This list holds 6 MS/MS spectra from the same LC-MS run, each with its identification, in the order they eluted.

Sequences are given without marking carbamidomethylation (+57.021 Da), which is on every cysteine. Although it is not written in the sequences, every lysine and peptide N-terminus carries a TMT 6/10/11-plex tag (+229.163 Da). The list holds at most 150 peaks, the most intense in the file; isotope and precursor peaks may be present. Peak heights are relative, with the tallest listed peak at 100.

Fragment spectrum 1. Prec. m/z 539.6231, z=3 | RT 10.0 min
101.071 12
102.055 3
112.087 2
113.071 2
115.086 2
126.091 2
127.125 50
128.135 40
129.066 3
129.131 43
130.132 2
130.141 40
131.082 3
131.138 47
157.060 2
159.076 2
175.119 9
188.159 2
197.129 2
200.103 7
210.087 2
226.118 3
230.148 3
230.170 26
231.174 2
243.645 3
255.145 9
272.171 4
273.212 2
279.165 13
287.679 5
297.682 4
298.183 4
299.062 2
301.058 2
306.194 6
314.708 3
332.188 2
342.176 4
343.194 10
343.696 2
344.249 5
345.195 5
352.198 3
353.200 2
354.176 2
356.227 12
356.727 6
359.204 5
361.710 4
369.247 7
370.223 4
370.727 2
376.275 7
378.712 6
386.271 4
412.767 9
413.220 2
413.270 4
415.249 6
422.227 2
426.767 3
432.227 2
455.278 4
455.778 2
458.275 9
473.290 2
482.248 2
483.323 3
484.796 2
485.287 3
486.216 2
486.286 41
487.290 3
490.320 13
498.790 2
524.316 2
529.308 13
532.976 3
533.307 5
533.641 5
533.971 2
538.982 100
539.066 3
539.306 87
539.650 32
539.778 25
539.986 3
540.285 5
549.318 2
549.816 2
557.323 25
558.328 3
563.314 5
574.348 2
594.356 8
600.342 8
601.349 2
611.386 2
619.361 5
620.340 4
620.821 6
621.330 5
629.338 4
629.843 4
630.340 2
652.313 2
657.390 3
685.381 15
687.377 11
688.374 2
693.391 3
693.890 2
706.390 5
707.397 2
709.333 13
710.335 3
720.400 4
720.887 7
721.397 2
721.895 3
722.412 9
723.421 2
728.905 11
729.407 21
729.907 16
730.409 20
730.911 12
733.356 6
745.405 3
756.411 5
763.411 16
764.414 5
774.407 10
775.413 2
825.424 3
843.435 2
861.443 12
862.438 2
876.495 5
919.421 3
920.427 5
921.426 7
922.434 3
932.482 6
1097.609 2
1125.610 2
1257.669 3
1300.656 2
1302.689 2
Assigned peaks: 175.119 is y1+, 272.171 is y2+, 359.204 is y3+, 458.275 is y4+, 529.308 is y5+, 600.342 is y6+, 687.377 is y7+, 774.407 is y8+, 861.443 is y9+, 932.482 is y10+, 415.249 is b3+, 486.286 is b4+, 557.323 is b5+, 685.381 is b6+, 756.411 is b7+, 255.145 is y2-NH3+, 342.176 is y3-NH3+, 657.390 is a6+, 200.103 is internal AGA, 101.071 is imm(Q), 112.087 is imm(R-NH3), 230.170 is tag ion, 127.125 is reporter ion, 128.135 is reporter ion, 129.131 is reporter ion, 130.132 is reporter ion, 130.141 is reporter ion, 131.138 is reporter ion, 231.174 is tag ion M+1, 487.290 is b4+ M+1, 558.328 is b5+ M+1, 601.349 is y6+ M+1, 775.413 is y8+ M+1
Peptide: GAGAAQASSSAAVSPR
Assignment confidence: almost certain, 99%
Modifications: only the fixed ones
Error: -0.4 ppm
Bond coverage: 13 of 15
Protein's organism: Gallus gallus

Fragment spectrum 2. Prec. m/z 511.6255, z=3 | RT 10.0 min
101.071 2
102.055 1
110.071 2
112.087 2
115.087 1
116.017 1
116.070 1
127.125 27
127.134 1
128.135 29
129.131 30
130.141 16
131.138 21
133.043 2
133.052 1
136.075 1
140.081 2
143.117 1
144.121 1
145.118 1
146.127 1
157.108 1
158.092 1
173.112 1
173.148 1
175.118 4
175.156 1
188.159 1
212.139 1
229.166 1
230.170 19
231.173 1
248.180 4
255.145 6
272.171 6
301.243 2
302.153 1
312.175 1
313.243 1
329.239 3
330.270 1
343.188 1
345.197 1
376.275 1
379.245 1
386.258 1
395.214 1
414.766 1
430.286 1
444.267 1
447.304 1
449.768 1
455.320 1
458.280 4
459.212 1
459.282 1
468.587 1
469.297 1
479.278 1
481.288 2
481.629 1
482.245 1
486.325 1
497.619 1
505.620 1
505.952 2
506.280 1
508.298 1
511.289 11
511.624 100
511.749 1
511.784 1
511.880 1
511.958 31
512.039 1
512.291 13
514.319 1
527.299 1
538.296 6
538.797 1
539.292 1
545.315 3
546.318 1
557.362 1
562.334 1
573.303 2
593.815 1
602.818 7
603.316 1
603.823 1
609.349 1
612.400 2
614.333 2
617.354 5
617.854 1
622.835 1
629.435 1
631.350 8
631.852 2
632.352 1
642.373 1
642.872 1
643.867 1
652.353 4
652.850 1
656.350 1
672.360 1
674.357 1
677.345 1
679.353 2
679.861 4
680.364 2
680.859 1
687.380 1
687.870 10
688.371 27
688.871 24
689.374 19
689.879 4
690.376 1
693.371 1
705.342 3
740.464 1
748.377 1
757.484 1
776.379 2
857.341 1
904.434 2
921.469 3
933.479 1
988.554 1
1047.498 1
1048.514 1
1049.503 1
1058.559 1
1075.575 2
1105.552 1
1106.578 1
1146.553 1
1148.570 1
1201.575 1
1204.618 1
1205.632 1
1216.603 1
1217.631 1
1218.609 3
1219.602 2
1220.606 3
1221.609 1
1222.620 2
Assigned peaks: 175.118 is y1+, 272.171 is y2+, 757.484 is y4+, 379.245 is y4++, 414.766 is y5++, 988.554 is y6+, 1075.575 is y7+, 538.296 is y7++, 1204.618 is y8+, 602.818 is y8++, 329.239 is b1+, 458.280 is b2+, 545.315 is b3+, 705.342 is b4+, 776.379 is b5+, 904.434 is b6+, 631.350 is b7++, 157.108 is y1-H2O+, 158.092 is y1-NH3+, 255.145 is y2-NH3+, 612.400 is y3-NH3+, 740.464 is y4-NH3+, 1058.559 is y7-NH3+, 593.815 is y8-H2O++, 527.299 is b3-H2O+, 622.835 is b7-NH3++, 301.243 is a1+, 430.286 is a2+, 677.345 is a4+, 505.620 is p-H2O+++, 505.952 is p-NH3+++, 511.624 is p+++, 557.362 is internal AQK, 101.071 is imm(Q), 102.055 is imm(E), 112.087 is imm(R-NH3), 133.043 is imm(C(cam)), 230.170 is tag ion, 127.125 is reporter ion, 127.134 is reporter ion, 128.135 is reporter ion, 129.131 is reporter ion, 130.141 is reporter ion, 131.138 is reporter ion, 231.173 is tag ion M+1, 459.282 is b2+ M+1, 538.797 is y7++ M+1, 546.318 is b3+ M+1, 603.316 is y8++ M+1, 603.823 is y8++ M+2, 631.852 is b7++ M+1, 632.352 is b7++ M+2, 1205.632 is y8+ M+1
Peptide: VESCAQKPR
Assignment confidence: almost certain, 99%
Modifications: only the fixed ones
Error: +0.0 ppm
Bond coverage: 8 of 8
Apparently also in the isolation window: DVETTGQIM[+15.9949]HR (3+, m/z 511.26): 312.175 is y2+, 444.267 is b2+, 459.212 is y3+, 573.303 is b3+, 674.357 is b4+, 1220.606 is b9+

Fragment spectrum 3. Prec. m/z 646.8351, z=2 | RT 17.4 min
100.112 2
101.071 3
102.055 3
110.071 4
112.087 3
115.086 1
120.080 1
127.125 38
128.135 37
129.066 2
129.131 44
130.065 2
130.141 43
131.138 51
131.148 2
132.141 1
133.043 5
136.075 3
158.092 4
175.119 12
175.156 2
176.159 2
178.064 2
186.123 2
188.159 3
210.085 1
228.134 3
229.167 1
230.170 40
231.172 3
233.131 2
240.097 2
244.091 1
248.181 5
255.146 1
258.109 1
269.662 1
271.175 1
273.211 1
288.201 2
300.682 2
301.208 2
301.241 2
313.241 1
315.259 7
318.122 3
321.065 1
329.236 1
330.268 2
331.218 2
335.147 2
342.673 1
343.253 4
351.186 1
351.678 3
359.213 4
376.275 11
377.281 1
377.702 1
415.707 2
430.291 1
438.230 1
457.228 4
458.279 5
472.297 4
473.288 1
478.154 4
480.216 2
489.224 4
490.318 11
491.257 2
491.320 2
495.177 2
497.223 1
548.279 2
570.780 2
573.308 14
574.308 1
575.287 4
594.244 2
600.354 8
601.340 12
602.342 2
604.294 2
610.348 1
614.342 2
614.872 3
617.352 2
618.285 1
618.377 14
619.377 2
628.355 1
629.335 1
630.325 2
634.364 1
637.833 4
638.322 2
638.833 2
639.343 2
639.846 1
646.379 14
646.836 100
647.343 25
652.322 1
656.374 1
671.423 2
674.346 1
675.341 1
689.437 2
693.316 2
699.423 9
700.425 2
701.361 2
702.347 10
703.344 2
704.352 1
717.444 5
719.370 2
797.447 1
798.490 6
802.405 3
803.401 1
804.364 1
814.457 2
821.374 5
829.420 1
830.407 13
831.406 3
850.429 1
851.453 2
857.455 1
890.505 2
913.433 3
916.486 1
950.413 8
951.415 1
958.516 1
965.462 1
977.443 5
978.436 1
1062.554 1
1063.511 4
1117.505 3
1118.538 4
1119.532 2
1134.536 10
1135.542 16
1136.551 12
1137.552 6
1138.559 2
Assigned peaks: 175.119 is y1+, 335.147 is y2+, 495.177 is y3+, 594.244 is y4+, 693.316 is y5+, 821.374 is y6+, 950.413 is y7+, 343.253 is b1+, 472.297 is b2+, 600.354 is b3+, 699.423 is b4+, 798.490 is b5+, 958.516 is b6+, 1118.538 is b7+, 158.092 is y1-NH3+, 318.122 is y2-NH3+, 478.154 is y3-NH3+, 315.259 is a1+, 671.423 is a4+, 637.833 is p-H2O++, 638.322 is p-NH3++, 646.836 is p++, 101.071 is imm(Q), 102.055 is imm(E), 112.087 is imm(R-NH3), 133.043 is imm(C(cam)), 230.170 is tag ion, 127.125 is reporter ion, 128.135 is reporter ion, 129.131 is reporter ion, 130.141 is reporter ion, 131.138 is reporter ion, 131.148 is reporter ion, 132.141 is reporter ion M+1, 231.172 is tag ion M+1, 647.343 is p++ M+1, 700.425 is b4+ M+1, 951.415 is y7+ M+1, 1119.532 is b7+ M+1
Peptide: IEQVVCCR
Assignment confidence: almost certain, 99%
Modifications: only the fixed ones
Error: -1.8 ppm
Bond coverage: 7 of 7
Protein's organism: Gallus gallus

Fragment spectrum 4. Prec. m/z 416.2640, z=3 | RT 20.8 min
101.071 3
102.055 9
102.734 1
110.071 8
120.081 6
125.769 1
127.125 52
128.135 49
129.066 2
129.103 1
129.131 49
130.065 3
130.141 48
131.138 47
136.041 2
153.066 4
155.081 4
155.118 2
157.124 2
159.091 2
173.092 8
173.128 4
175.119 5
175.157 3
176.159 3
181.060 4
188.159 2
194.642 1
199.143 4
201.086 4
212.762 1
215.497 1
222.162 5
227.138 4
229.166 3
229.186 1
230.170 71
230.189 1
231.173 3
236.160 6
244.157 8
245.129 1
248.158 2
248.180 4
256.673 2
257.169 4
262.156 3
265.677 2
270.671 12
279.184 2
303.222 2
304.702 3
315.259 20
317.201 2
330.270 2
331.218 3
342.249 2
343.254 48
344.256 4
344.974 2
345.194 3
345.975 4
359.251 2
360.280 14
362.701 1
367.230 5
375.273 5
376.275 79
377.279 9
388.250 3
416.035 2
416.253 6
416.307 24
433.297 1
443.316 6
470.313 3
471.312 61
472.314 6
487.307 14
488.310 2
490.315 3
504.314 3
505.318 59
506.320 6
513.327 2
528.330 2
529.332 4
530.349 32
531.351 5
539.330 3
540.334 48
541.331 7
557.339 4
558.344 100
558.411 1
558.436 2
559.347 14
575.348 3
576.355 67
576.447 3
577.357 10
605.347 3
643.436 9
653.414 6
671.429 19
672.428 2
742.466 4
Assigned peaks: 376.275 is y1+, 505.318 is y2+, 576.355 is y3+, 343.254 is b1+, 471.312 is b2+, 558.344 is b3+, 671.429 is b4+, 742.466 is b5+, 359.251 is y1-NH3+, 487.307 is y2-H2O+, 244.157 is y2-H2O++, 540.334 is b3-H2O+, 653.414 is b4-H2O+, 315.259 is a1+, 443.316 is a2+, 530.349 is a3+, 643.436 is a4+, 173.092 is internal AE-CO, 201.086 is internal AE, 101.071 is imm(Q), 102.055 is imm(E), 230.170 is tag ion, 127.125 is reporter ion, 128.135 is reporter ion, 129.131 is reporter ion, 130.141 is reporter ion, 131.138 is reporter ion, 231.173 is tag ion M+1, 344.256 is b1+ M+1, 377.279 is y1+ M+1, 472.314 is b2+ M+1, 488.310 is y2-H2O+ M+1, 506.320 is y2+ M+1, 531.351 is a3+ M+1, 559.347 is b3+ M+1, 577.357 is y3+ M+1, 672.428 is b4+ M+1
Peptide: LQSLAEK
Assignment confidence: almost certain, 98%
Modifications: only the fixed ones
Error: +0.3 ppm
Bond coverage: 6 of 6
Protein's organism: Gallus gallus

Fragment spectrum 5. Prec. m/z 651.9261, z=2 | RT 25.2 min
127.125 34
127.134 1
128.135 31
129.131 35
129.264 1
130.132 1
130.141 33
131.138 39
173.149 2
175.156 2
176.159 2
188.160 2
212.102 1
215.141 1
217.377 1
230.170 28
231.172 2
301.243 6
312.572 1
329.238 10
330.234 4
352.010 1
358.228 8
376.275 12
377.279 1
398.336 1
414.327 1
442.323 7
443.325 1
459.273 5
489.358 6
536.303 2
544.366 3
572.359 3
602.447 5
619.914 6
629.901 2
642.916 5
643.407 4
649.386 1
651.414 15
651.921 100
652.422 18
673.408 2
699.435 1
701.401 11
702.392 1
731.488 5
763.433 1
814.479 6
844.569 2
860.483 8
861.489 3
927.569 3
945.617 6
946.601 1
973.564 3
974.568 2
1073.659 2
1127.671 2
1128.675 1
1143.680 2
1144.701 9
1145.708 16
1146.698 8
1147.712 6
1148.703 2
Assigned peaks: 376.275 is y1+, 489.358 is y2+, 602.447 is y3+, 731.488 is y4+, 844.569 is y5+, 945.617 is y6+, 358.228 is b1+, 459.273 is b2+, 572.359 is b3+, 701.401 is b4+, 814.479 is b5+, 927.569 is b6+, 330.234 is a1+, 544.366 is a3+, 673.408 is a4+, 642.916 is p-H2O++, 643.407 is p-NH3++, 651.921 is p++, 215.141 is internal TL, 230.170 is tag ion, 127.125 is reporter ion, 127.134 is reporter ion, 128.135 is reporter ion, 129.131 is reporter ion, 130.132 is reporter ion, 130.141 is reporter ion, 131.138 is reporter ion, 231.172 is tag ion M+1, 377.279 is y1+ M+1, 652.422 is p++ M+1
Peptide: QTLEILK
Assignment confidence: almost certain, 99%
Modifications: only the fixed ones
Error: +4.0 ppm
Bond coverage: 6 of 6
Protein's organism: Gallus gallus
Apparently also in the isolation window: VLPNLCK (2+, m/z 651.40): 442.323 is b2+, 536.303 is y2+, 649.386 is y3+, 763.433 is y4+, 860.483 is y5+, 973.564 is y6+

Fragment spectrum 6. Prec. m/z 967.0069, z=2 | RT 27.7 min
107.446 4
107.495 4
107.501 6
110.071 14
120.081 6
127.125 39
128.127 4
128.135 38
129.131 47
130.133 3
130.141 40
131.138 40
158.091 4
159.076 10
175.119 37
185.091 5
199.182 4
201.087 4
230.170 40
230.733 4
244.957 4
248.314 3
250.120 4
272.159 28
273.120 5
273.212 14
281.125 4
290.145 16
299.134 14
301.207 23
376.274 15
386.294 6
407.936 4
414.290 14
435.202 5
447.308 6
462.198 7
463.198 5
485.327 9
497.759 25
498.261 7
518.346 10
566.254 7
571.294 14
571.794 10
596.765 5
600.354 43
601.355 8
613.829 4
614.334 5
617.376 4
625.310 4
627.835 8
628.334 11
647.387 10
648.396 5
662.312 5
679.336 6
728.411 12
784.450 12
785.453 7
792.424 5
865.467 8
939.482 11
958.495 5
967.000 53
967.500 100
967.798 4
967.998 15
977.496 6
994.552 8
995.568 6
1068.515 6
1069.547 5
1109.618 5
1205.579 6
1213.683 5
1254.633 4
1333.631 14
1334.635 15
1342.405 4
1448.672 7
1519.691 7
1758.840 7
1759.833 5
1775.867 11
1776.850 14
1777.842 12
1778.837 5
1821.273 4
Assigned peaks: 175.119 is y1+, 290.145 is y2+, 566.254 is y4+, 679.336 is y5+, 792.424 is y6+, 939.482 is y7+, 1205.579 is y9+, 1448.672 is y11+, 301.207 is b1+, 414.290 is b2+, 485.327 is b3+, 600.354 is b4+, 728.411 is b5+, 865.467 is b6+, 497.759 is b7++, 571.294 is b8++, 627.835 is b9++, 158.091 is y1-NH3+, 273.120 is y2-NH3+, 662.312 is y5-NH3+, 977.496 is b7-NH3+, 273.212 is a1+, 386.294 is a2+, 958.495 is p-NH3++, 967.000 is p++, 110.071 is imm(H), 120.081 is imm(F), 230.170 is tag ion, 127.125 is reporter ion, 128.127 is reporter ion, 128.135 is reporter ion, 129.131 is reporter ion, 130.133 is reporter ion, 130.141 is reporter ion, 131.138 is reporter ion, 498.261 is b7++ M+1, 571.794 is b8++ M+1, 601.355 is b4+ M+1, 628.334 is b9++ M+1, 967.500 is p++ M+1, 967.998 is p++ M+2
Peptide: ALADQHEFLIFEDR
Assignment confidence: almost certain, 99%
Modifications: only the fixed ones
Error: +2.5 ppm
Bond coverage: 12 of 13

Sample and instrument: Sample: Gallus gallus. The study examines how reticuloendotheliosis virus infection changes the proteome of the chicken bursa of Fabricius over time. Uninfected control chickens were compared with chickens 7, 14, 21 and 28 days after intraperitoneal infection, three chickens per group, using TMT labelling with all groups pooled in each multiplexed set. Bursa ground in liquid nitrogen, TCA/acetone precipitation, SDS lysis, trypsin digestion, TMT labelling and pooling, high-pH reversed-phase fractionation into 6 fractions; nanoLC (EASY-nLC 1000) Q Exactive Plus DDA. The sample: strain: specific-pathogen-free chicken; material: bursa of Fabricius; fraction: 5. Peptides were generated by digestion with trypsin. Setup: Q Exactive Plus, HCD.